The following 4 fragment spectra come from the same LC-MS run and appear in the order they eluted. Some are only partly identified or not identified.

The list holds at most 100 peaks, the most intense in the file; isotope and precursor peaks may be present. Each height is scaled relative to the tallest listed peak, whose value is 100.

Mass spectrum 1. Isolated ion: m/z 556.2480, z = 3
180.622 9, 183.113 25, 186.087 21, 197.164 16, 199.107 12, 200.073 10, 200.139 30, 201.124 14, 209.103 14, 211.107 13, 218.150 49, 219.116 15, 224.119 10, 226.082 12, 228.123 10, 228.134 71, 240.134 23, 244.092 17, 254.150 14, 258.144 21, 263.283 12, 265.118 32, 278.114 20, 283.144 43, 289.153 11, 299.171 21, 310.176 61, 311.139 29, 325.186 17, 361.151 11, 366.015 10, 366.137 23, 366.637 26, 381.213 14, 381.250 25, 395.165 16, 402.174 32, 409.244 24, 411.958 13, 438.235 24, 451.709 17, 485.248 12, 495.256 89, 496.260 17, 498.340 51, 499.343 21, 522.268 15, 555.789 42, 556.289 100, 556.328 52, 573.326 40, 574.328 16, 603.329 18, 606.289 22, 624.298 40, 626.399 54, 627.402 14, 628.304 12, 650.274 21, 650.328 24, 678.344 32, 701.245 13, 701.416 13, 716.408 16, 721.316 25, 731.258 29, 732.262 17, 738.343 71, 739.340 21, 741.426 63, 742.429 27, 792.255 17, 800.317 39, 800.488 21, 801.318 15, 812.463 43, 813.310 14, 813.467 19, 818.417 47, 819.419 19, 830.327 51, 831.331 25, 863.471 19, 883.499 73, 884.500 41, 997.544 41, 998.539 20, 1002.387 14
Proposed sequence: unknown
Neutral mass: 1665.722 Da
Seems to contain ions of: INAADQPLLR [z=2] - b(2) at 228.134, b(3) at 299.171, y(4) at 498.340, y(5) at 626.399, y(6) at 741.426, y(7) at 812.463, y(8) at 883.499, y(9) at 997.544

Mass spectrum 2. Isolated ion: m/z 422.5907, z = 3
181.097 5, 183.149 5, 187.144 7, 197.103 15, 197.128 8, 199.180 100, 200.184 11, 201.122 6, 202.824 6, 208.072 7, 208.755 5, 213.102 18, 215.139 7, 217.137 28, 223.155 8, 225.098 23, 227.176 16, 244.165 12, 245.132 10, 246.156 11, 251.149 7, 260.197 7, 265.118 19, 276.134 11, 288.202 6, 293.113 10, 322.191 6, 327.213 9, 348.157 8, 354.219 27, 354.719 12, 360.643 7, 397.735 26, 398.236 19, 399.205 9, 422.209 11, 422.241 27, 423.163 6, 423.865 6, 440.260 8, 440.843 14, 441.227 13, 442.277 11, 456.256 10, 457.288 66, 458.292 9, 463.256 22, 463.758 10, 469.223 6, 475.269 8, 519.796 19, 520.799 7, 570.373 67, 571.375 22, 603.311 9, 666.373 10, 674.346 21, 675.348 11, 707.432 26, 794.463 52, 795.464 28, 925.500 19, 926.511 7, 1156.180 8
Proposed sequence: no reliable match
Neutral mass: 1264.750 Da
Seems to contain ions of: LILMSHLGRPK [z=3] - b(2) at 227.176, y(2) at 244.165, y(4) at 457.288, y(5) at 570.373, y(6) at 707.432, y(7) at 794.463, y(8) at 925.500

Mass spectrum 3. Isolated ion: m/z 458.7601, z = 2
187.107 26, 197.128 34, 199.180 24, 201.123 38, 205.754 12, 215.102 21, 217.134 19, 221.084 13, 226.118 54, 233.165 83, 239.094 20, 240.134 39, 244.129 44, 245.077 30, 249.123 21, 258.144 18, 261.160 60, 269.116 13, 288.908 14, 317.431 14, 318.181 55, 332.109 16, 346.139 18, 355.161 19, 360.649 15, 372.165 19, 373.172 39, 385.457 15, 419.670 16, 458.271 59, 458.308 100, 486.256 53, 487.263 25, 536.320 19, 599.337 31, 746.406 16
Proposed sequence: unidentified
Neutral mass: 915.506 Da

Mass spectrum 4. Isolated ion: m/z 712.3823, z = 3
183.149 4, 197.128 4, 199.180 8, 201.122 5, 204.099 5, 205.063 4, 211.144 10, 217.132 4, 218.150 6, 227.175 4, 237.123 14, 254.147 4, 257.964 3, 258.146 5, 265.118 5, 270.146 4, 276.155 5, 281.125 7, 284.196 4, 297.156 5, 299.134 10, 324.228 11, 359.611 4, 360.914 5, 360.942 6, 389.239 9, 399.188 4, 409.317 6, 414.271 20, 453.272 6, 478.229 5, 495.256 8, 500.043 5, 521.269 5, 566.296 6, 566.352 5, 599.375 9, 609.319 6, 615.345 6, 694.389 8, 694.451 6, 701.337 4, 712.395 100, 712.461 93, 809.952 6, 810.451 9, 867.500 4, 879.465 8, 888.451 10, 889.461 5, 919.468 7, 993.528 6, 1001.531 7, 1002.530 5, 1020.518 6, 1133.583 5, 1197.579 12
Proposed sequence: unknown
Neutral mass: 2134.125 Da

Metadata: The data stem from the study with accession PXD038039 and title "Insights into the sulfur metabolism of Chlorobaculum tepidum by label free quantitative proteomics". Taxonomy: Chlorobaculum tepidum TLS. Sample conditions: material: whole cell lysate; time: 40 hours post incubation. The proteins were cleaved with trypsin. Fragment ions were generated by HCD.